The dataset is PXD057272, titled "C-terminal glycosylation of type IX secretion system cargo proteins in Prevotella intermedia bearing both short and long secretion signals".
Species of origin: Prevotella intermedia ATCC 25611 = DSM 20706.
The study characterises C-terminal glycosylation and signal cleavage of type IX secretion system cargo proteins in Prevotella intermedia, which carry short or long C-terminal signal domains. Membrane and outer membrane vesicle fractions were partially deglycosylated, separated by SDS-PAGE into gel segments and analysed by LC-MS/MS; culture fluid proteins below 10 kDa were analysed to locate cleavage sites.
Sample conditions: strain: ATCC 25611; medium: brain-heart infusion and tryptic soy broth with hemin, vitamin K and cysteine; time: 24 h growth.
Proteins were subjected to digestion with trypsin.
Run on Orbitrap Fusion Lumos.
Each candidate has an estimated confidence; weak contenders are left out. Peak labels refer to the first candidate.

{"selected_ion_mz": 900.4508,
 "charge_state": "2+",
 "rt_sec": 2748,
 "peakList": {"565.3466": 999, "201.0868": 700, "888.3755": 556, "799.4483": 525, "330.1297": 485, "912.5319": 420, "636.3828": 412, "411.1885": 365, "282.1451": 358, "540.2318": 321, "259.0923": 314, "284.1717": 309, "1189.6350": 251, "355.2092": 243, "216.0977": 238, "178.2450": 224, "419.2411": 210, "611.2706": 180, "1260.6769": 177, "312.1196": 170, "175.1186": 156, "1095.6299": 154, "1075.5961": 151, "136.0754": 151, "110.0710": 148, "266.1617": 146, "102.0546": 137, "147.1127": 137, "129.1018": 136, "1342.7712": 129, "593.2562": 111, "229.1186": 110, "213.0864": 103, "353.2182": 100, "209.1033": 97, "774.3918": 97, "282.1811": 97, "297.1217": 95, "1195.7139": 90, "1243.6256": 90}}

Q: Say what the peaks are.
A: {"Imm-E": 102.0546, "Imm-H": 110.0710, "y1-H2O": 129.1018, "Imm-Y": 136.0754, "y1": 147.1127, "int(AE)": 201.0868, "int(AH)": 209.1033, "int(EE)": 259.0923, "y2-H2O": 266.1617, "b3": 282.1451, "int(APL)": 282.1811, "y2": 284.1717, "int(AEE-H2O)": 312.1196, "int(AEE)": 330.1297, "int(APLA)": 353.2182, "y3": 355.2092, "b4": 411.1885, "int(PLAH)": 419.2411, "b5": 540.2318, "y5": 565.3466, "b6-H2O": 593.2562, "b6": 611.2706, "y6": 636.3828, "y7": 799.4483, "b8": 888.3755, "y8": 912.5319, "y9": 1075.5961, "y10": 1189.6350, "y11": 1260.6769}

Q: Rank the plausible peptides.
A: [Gln->pyro-Glu]-QVAEEANYLYAPLAHK - high

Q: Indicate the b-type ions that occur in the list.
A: b3, b4, b5, b6 and b8.